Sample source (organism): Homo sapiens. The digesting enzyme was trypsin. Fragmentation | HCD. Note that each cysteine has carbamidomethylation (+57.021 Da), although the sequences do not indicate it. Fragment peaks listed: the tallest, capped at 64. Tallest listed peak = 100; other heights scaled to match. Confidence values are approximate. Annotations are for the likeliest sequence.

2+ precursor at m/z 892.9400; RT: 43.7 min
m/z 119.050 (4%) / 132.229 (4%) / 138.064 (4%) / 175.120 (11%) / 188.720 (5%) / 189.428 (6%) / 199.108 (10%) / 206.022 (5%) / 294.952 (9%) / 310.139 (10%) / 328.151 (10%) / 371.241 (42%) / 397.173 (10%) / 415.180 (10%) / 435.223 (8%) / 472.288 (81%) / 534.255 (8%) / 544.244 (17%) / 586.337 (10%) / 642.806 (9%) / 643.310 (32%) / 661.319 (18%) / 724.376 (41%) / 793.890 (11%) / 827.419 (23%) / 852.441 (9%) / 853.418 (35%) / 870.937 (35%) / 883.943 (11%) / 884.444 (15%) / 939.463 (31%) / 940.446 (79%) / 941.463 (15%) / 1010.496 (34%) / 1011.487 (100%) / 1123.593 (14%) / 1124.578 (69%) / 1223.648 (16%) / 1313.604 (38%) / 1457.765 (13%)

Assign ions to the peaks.
y9 1011.487; y4 472.288; y8 940.446; y10 1124.578; y3 371.241; y6 724.376; b12 1313.604; y7 853.418; b6-H2O 643.310; b6 661.319; b5-H2O 544.244; y11 1223.648; prec-NH3^2 884.444; y1 175.120; prec-H2O^2 883.943; y14^2 793.890; b2 199.108; b3 328.151; b3-H2O 310.139; b4 415.180; b4-H2O 397.173

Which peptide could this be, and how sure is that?
TPESFVLASEHN[+0.9840]TPVR - 90%

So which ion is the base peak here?
mz=1011.487; ion=y9; description=the last 9 residues (ASEHNTPVR), charge 1+

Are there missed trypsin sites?
Count: 0.

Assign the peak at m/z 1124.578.
At m/z 1124.578 the ion is y10, which denotes the last 10 residues (LASEHNTPVR), charge 1+.